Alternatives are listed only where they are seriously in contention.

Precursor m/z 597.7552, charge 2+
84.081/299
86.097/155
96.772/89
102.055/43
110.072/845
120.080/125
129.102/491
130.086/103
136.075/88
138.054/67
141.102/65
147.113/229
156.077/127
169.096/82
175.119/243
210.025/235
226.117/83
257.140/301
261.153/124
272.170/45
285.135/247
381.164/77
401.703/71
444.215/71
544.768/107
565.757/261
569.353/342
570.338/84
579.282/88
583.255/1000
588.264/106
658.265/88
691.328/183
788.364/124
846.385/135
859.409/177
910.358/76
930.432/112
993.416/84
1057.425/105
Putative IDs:
1. HFNMGAM[Oxidation]ENK (90%)
2. HFNM[Oxidation]GAMENK (10%)
The site of the modification is ambiguous.
Theoretical neutral mass: 1193.4958 Da | Bonds covered: 5 of 9
Fragment matches for the leading candidate: 102.055 imm E; 110.072 imm H; 120.080 imm F; 129.102 y_1-H2O; 130.086 y_1-NH3; 147.113 y_1; 257.140 a_2; 261.153 y_2; 285.135 b_2; 381.164 b_3-H2O; 658.265 b_6; 910.358 y_8; 1057.425 y_9

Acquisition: Sample details: organism: Synechococcus; treatment: cyanophage infection. Digest: trypsin. Which instrument and fragmentation? Q Exactive and HCD.